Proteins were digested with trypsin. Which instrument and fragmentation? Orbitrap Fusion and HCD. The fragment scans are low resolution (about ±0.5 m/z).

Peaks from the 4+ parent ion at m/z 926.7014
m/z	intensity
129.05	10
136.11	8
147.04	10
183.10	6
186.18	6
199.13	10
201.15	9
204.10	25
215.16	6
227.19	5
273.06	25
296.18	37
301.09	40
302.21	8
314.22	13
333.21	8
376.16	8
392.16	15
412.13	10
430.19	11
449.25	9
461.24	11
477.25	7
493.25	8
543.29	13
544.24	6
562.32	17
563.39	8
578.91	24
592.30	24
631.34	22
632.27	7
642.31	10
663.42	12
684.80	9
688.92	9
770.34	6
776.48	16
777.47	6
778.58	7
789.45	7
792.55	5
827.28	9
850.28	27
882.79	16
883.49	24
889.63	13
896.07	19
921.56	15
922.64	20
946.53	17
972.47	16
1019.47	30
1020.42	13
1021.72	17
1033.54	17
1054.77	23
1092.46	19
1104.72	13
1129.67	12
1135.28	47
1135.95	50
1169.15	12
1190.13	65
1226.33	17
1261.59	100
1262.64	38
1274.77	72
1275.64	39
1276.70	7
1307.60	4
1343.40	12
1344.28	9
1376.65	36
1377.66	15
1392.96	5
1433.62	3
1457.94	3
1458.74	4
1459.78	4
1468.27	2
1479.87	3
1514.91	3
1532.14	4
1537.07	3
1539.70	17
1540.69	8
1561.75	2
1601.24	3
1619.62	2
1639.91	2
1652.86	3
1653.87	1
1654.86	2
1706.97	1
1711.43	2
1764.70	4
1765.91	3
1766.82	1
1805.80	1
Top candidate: HYEIVFMVHPDQSEQVPGMIERYTAAITGAEGK
Confidence in the match: very strong
PTMs: none
Elemental formula: C164H251N43O51S2
Intensity explained: 42%
Cleavages seen: 18 of 32
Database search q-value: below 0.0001
Neutral mass: 3702.776 Da
Marked peaks: 129.05 = y1-H2O, 136.11 = Y immonium, 147.04 = y1, 186.18 = y2-H2O, 204.10 = y2, 273.06 = a2, 301.09 = b2, 333.21 = y3, 412.13 = b3-H2O, 430.19 = b3, 461.24 = y5, 543.29 = b4, 562.32 = y6, 563.39 = y6 13C, 578.91 = b9²⁺, 642.31 = b5, 684.80 = b11²⁺, 789.45 = b6, 792.55 = b13²⁺, 850.28 = y24³⁺, 882.79 = y17²⁺, 896.07 = y25³⁺, 972.47 = y27³⁺, 1019.47 = b8, 1020.42 = b8 13C, 1021.72 = y28³⁺, 1054.77 = y29³⁺, 1092.46 = y30³⁺, 1104.72 = y21²⁺, 1135.28 = y31³⁺, 1226.33 = y23²⁺, 1274.77 = y24²⁺, 1343.40 = y25²⁺, 1392.96 = y26²⁺, 1532.14 = y28²⁺, 1764.70 = y17